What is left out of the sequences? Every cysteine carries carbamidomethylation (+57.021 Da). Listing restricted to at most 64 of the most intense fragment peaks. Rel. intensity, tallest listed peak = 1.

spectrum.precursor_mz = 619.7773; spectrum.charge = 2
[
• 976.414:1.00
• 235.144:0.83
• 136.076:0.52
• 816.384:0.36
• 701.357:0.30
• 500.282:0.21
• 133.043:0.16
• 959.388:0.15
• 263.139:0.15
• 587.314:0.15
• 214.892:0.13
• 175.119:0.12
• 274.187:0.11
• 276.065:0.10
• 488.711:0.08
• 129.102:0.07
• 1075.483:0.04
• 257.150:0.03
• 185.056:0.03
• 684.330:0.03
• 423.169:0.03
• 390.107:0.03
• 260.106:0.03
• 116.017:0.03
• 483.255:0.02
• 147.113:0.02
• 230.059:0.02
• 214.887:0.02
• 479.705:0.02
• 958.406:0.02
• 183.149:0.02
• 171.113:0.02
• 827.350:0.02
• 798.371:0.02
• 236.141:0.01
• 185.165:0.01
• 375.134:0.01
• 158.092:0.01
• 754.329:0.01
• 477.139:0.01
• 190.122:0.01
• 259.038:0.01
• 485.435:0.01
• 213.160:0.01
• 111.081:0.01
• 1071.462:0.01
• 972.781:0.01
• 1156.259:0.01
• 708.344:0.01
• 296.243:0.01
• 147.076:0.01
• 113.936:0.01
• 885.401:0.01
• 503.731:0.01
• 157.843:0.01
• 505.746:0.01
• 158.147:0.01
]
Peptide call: YVCDNSPEVR (confidence 99%)
Modified residues: only the fixed ones
Monoisotopic mass: 1237.5397 Da
Precursor error: +0.3 ppm
Share of listed intensity explained: 88%
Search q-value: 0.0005
Protein's organism: Homo sapiens
Precursor neutral mass: 1237.540 Da
Order not shown by the fragments: P7-E8
Peaks accounted for:
y8 976.414
a2 235.144
immonium Y 136.076
y7 816.384
y6 701.357
y4 500.282
immonium C(cam) 133.043
y8-NH3 959.388
b2 263.139
y5 587.314
y1 175.119
y2 274.187
int CD 276.065
y8²⁺ 488.711
y9 1075.483
y6-NH3 684.330
b3 423.169
int CDN 390.107
int VC 260.106
y4-NH3 483.255
y8-H2O²⁺ 479.705
y8-H2O 958.406
y7-H2O 798.371
int VCD 375.134
y1-NH3 158.092
int CDNS 477.139

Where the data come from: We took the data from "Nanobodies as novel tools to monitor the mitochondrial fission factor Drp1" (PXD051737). Sampled organism(s): Homo sapiens. Recorded for this sample: strain: U2OS; material: cell lysate pull-down (bound fraction); extract: nanotrap immunoprecipitation. Peptides were generated by digestion with trypsin. Analysis was carried out on Q Exactive HF. Fragments with a clear isotope pattern were recalculated as singly charged ions.